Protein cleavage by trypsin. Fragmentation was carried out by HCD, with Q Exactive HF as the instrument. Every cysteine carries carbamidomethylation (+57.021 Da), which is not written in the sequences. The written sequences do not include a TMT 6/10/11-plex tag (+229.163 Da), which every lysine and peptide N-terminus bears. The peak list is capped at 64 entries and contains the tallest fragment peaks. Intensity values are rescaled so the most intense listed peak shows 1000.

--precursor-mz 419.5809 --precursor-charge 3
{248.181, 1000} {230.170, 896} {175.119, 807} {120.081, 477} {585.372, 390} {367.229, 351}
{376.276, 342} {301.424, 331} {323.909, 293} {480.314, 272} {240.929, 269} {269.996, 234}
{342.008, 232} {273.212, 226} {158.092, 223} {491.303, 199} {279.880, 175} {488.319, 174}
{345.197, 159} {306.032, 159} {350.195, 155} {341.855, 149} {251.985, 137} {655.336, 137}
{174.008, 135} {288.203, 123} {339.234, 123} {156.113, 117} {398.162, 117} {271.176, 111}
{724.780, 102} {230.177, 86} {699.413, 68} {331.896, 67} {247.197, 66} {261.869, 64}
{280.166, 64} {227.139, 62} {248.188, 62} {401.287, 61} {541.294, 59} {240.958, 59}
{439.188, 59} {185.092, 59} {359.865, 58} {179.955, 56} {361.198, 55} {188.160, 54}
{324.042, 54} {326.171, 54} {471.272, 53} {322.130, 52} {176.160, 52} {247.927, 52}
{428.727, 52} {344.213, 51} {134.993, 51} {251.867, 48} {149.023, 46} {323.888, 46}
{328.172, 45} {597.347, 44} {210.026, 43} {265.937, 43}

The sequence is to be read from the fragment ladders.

The precursor m/z of 419.5809 at charge 3+ translates to a neutral mass of 1255.721 Da.

y-ion series, C-terminus onward, starting at 19.018 (water plus a proton):
y1 175.119: +156.101 = R
y2 288.203: +113.084 = L/I
y3 401.287: +113.084 = L/I
y4 488.319: +87.032 = S
y5 585.372: +97.053 = P
y6 699.413: +114.041 = N
Final y -> MH+: 557.32 = unidentified residues

Reading, N- to C-terminus: (557.32 Da)NPSLLR (unresolved stretches are given as masses). L is written for L/I.

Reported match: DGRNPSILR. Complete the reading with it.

(tmt)-DGR weighs 557.312, for the gap of 557.32.
Total: 1255.720 Da calculated, 1255.721 Da from the precursor.

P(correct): 99%
Interpreted peaks:
  230.17 whole tag
  175.12 y1
  585.37 y5
  158.09 y1-17
  488.32 y4
  345.20 b1
  655.34 b4-17
  288.20 y2
  271.18 y2-17
  699.41 y6
  401.29 y3
  541.29 b3-17
  428.73 b6^2
  328.17 b4-17^2